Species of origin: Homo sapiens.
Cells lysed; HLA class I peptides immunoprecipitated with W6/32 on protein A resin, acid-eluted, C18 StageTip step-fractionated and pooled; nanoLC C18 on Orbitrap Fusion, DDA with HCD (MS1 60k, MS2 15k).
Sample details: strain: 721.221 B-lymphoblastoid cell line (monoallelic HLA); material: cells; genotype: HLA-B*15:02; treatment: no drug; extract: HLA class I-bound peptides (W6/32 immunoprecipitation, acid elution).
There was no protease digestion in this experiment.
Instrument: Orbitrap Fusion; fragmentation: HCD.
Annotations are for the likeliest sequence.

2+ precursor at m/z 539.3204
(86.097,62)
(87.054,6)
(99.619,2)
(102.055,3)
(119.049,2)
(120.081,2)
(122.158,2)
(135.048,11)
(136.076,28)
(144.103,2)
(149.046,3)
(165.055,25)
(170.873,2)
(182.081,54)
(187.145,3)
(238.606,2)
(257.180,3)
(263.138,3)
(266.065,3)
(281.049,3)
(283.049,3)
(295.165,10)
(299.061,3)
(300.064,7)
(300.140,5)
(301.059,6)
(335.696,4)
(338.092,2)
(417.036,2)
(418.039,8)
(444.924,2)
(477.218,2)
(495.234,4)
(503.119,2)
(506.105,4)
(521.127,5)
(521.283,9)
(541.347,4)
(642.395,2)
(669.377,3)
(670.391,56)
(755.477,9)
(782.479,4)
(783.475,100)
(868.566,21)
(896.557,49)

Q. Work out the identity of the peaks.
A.
182.081: y1
295.165: y2
541.347: b5
670.391: b6
335.696: b6++
783.475: b7
896.557: b8
187.145: a2
642.395: a6
755.477: a7
868.566: a8
86.097: imm. L/I
102.055: imm. E
136.076: imm. Y

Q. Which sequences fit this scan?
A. TLRAVELLY
Est. probability: 98%
Other candidates: nothing close

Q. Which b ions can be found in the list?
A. b5, b6, b7 and b8.

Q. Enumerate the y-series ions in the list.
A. y1 and y2.

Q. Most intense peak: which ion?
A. Peak at m/z 783.475, assigned b7: the first 7 residues (TLRAVEL), charge 1+.

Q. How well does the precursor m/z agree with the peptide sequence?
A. The theoretical m/z is 539.3188, which gives an error of +3.0 ppm.